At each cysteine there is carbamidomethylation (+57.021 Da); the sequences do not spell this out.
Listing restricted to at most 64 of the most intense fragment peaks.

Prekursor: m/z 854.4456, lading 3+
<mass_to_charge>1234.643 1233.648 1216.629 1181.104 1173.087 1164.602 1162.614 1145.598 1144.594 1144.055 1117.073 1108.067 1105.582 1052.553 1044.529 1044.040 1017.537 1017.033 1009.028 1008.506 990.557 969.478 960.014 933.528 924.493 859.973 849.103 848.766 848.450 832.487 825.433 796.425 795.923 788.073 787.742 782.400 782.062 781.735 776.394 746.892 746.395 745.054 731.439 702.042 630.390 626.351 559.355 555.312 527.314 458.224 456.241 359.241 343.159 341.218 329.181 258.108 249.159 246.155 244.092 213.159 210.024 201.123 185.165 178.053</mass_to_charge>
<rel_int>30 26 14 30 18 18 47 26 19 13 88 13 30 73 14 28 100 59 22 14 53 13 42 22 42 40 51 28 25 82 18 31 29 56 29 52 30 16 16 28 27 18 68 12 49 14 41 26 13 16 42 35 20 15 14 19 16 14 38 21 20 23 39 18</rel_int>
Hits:
#1 SLQEANAEKVTQEIVTERSVSSR (0.90)
Calculated monoisotopic mass: 2560.3093 Da
Share of listed intensity explained: 44%
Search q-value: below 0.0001
Protein match: Desmoglein-2 (DSG2, Q14126)
Residues: 893-915
Assignments: b2 at 201.123; b3 at 329.181; b4 at 458.224; y20+++ at 745.054; y13++ at 746.395; y13++ isotope at 746.892; y21+++ at 787.742; y21+++ isotope at 788.073; y14++ at 795.923; y14++ isotope at 796.425; y22+++ at 825.433; parent-NH3+++ at 848.766; parent-NH3+++ isotope at 849.103; y15++ at 859.973; y16++ at 924.493; y17++ at 960.014; y18++ at 1017.033; y18++ isotope at 1017.537; y19-NH3++ at 1044.040; y19++ at 1052.553; y20-H2O++ at 1108.067; y20++ at 1117.073; y21++ at 1181.104

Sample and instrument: Species in the dataset: Homo sapiens and Mus musculus. For digestion, trypsin was used. For these measurements the instrument was Q Exactive.